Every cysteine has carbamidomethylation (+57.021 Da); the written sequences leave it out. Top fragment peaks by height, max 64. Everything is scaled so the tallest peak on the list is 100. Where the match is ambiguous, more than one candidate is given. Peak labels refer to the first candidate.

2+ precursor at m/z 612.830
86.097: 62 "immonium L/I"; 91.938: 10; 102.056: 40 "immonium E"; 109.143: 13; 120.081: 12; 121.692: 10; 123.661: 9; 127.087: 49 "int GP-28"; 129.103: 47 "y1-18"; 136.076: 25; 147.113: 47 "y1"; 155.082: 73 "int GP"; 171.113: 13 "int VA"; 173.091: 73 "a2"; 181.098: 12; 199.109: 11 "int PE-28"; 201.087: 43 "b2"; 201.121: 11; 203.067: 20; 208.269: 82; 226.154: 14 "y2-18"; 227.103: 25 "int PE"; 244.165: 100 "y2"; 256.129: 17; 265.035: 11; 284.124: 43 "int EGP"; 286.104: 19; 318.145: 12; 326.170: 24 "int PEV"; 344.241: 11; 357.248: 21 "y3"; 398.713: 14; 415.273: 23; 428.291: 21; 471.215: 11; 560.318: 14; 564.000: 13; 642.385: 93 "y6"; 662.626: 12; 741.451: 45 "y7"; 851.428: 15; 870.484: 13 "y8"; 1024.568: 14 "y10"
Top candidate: AEGPEVAVDLPK
Estimated confidence: secure
Modifications: none
Chemical formula: C54H89N13O19
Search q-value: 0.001
From protein: AHNAK nucleoprotein (AHNAK, A0ABI8ARF9)
Organism: Felis catus
Observed mass: 1223.645 Da
Order not shown by the fragments: A1-E2, G3-P4, A7-D9

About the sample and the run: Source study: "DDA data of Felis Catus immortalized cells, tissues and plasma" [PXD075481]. Origin (species): Felis catus. Recorded for this sample: material: brain tissue; health: healthy. Protease: trypsin. Mass spectrometer: Q Exactive HF. Fragmentation method: HCD.